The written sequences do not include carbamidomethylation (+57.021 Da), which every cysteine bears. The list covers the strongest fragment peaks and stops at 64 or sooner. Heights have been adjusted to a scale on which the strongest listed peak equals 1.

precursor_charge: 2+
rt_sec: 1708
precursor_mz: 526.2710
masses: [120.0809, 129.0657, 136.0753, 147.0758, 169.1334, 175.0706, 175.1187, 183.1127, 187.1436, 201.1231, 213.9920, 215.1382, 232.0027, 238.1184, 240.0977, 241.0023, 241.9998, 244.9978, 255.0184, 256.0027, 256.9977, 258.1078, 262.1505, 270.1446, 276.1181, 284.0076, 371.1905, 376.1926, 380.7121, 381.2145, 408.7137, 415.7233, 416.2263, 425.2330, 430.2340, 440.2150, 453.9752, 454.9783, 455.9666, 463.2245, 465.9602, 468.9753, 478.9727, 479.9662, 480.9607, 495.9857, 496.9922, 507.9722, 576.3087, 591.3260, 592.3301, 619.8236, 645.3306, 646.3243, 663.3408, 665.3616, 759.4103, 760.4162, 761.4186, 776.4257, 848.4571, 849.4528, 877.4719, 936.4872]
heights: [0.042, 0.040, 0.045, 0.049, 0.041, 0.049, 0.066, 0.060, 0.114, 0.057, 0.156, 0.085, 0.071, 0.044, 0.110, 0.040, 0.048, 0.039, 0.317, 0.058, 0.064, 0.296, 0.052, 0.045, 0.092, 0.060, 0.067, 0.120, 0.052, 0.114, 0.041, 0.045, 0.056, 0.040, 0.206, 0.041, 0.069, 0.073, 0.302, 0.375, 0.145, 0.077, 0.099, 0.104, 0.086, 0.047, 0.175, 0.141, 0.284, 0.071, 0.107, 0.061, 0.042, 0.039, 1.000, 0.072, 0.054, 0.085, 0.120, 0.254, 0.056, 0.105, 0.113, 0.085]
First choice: SSTLSLSSNR 0.99
Molecular formula: C41H74N14O18; Calculated monoisotopic mass: 1050.5306 Da; Precursor error: -2.9 ppm; Share of listed intensity explained: 46%; Measured neutral mass: 1050.527 Da
Ion assignments:
175.1187: y1
376.1926: y3
463.2245: y4
576.3087: y5
663.3408: y6
776.4257: y7
877.4719: y8
175.0706: b2
276.1181: b3
645.3306: y6-H2O
430.2340: y8-H2O++
258.1078: b3-H2O
371.1905: b4-H2O
147.0758: a2
183.1127: internal LS-H2O
187.1436: internal TL-CO
201.1231: internal LS
215.1382: internal TL

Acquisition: Source organism: Homo sapiens. The experiment used HCD for fragmentation.